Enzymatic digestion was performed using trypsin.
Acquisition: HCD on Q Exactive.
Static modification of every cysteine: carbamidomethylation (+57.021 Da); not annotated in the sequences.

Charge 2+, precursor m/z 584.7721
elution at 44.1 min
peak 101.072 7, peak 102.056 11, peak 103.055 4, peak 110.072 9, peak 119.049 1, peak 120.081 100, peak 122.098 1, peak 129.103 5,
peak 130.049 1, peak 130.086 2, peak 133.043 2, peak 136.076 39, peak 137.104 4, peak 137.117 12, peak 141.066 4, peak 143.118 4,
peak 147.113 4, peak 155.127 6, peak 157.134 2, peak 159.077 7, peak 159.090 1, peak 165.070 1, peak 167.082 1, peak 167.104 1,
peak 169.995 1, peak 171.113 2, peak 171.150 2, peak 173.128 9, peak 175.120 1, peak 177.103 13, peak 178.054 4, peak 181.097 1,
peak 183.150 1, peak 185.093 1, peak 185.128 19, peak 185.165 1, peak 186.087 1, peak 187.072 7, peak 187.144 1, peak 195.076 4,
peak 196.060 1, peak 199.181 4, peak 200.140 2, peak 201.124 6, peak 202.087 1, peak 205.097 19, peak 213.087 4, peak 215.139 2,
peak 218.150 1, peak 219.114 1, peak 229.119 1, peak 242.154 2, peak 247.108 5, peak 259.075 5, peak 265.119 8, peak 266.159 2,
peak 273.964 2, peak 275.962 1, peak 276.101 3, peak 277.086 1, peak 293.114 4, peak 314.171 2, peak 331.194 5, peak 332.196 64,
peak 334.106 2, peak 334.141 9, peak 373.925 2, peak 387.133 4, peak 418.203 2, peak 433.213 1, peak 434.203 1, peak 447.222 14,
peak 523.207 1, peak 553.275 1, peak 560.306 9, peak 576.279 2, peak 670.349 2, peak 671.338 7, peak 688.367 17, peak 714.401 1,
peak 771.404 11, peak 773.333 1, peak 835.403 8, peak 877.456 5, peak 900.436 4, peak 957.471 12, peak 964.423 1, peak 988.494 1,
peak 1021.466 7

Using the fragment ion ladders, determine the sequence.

Given a precursor m/z of 584.7721 and a charge of 2+, the neutral mass equals 1167.530 Da.

y series read C-terminus first; origin at water plus a proton (19.018):
y1 185.128: +166.110 = R(+10.01)
y2 332.196: +147.068 = F
y3 447.222: +115.026 = D
y4 560.306: +113.084 = L/I
y5 688.367: +128.061 = Q
y6 835.403: +147.036 = M(+15.99)
y? 1021.466: +186.063 = tentatively W, or A + D, or E + G, order unknown
Last y -> MH+ (whole peptide): 147.07 = F

The b series is read from the N-terminus and starts from a proton (1.007):
b2 205.097: +204.090 = tentatively F + G, order unknown
b3 334.141: +129.044 = E

Given the precursor mass, the b ion at 205.097 and the y ion at 1021.466 break bonds that are 57.02 apart: G

The spectrum is assigned to FGEM(+15.99)QLDFR(+10.01), calculated mass 1167.526 Da. Caveat: nothing in these steps tells L from I.

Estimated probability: 99%
Peak assignments: 185.128 is y1, 332.196 is y2, 447.222 is y3, 560.306 is y4, 688.367 is y5, 835.403 is y6, 418.203 is y6^2, 1021.466 is y8, 205.097 is b2, 334.141 is b3, 671.338 is y5-NH3, 771.404 is y6-CH4SO, 957.471 is y8-CH4SO, 177.103 is a2, 159.077 is internal-GE-CO, 187.072 is internal-GE, 201.124 is internal-LD-CO, 229.119 is internal-LD, 259.075 is internal-EM(+15.99)-H2O, 276.101 is internal-M(+15.99)Q, 277.086 is internal-EM(+15.99), 334.106 is internal-GEM(+15.99), 101.072 is Imm-Q, 102.056 is Imm-E, 120.081 is Imm-F